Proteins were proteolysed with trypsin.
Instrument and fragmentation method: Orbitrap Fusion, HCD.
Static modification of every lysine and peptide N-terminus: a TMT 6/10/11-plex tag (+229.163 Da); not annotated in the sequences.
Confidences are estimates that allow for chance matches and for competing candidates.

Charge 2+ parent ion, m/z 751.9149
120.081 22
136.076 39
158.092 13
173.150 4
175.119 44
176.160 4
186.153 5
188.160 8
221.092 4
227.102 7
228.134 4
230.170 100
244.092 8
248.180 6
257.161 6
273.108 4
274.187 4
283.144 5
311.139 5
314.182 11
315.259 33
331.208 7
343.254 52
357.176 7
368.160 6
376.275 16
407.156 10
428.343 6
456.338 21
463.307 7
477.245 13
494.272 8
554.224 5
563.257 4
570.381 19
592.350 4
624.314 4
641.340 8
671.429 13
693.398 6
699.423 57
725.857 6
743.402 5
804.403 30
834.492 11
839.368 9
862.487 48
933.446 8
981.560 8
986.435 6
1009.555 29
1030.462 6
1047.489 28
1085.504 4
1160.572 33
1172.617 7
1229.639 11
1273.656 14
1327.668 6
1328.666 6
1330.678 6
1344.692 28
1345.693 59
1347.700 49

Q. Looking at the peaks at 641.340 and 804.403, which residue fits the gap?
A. A gap of 163.063 fits tyrosine (Y), residue mass 163.063.

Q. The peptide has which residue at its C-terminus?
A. That is arginine (R).

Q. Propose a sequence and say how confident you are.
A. LINEYFYGVR (0.99)

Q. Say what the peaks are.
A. imm. F = 120.081, imm. Y = 136.076, y1-NH3 = 158.092, y1 = 175.119, YG internal = 221.092, IN internal = 228.134, cleaved tag = 230.170, NE internal = 244.092, y2-NH3 = 257.161, y2 = 274.187, YF-CO internal = 283.144, YF internal = 311.139, y3-NH3 = 314.182, a1 = 315.259, y3 = 331.208, b1 = 343.254, INE internal = 357.176, FYG internal = 368.160, NEY internal = 407.156, a2 = 428.343, b2 = 456.338, y4-NH3 = 477.245, y4 = 494.272, NEYF internal = 554.224, b3 = 570.381, y5-NH3 = 624.314, y5 = 641.340, a4 = 671.429, b4 = 699.423, precursor-NH3^2 = 743.402, y6 = 804.403, a5 = 834.492, b5 = 862.487, y7 = 933.446, a6 = 981.560, b6 = 1009.555, y8-NH3 = 1030.462, y8 = 1047.489, y9 = 1160.572, b7 = 1172.617, b8 = 1229.639

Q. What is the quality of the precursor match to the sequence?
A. Referenced to the computed m/z of 751.9139, the error is +1.4 ppm.

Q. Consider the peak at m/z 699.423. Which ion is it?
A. Peak at m/z 699.423, assigned b4: the first 4 residues (LINE), charge 1+.

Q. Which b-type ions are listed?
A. b1, b2, b3, b4, b5, b6, b7 and b8.

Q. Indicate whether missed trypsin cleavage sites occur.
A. Zero missed sites.